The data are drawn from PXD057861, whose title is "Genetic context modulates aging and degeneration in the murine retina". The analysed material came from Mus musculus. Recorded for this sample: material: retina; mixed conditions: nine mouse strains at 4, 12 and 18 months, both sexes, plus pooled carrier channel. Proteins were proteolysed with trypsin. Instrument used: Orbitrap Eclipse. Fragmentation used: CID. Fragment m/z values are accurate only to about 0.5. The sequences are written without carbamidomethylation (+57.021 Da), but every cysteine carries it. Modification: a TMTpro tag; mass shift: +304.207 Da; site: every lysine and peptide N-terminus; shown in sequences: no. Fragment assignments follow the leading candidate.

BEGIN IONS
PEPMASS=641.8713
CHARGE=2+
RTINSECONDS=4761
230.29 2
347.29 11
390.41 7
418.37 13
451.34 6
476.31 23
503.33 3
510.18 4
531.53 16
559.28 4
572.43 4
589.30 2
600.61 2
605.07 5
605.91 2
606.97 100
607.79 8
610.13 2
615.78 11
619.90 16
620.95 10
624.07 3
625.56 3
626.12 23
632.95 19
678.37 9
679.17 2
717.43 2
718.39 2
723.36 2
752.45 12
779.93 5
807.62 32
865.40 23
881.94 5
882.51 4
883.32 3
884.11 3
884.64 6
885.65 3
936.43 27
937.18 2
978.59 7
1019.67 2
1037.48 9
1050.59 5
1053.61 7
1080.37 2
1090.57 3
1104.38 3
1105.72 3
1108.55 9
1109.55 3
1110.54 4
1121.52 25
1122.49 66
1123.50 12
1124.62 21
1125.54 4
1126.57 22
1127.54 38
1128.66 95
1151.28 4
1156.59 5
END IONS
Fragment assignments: 347.29: y3 +TAR; 476.31: y4 +E; 752.45: y6 +FE; 865.40: y7 +I; 418.37: b1 +L; 531.53: b2 +I; 678.37: b3 +F; 807.62: b4 +E; 936.43: b5 +E; 1037.48: b6 +T; 1108.55: b7 +A; 1019.67: b6-H2O; 1090.57: b7-H2O; 390.41: a1; 503.33: a2; 632.95: p-H2O^2+; 679.17: b3 iso1; 1109.55: b7 iso1
Sequences that fit:
#1 LIFEETAR | very strong, 99%
Theoretical neutral mass: 1281.7253 Da
Precursor error: +2.1 ppm
Intensity explained: 28%
Cleavages seen: 7 of 7
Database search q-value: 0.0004
Source protein: Mitogen-activated protein kinase 1 (Mapk1, P63085)
Residues: 344-351
Termini: one end was not made by the enzyme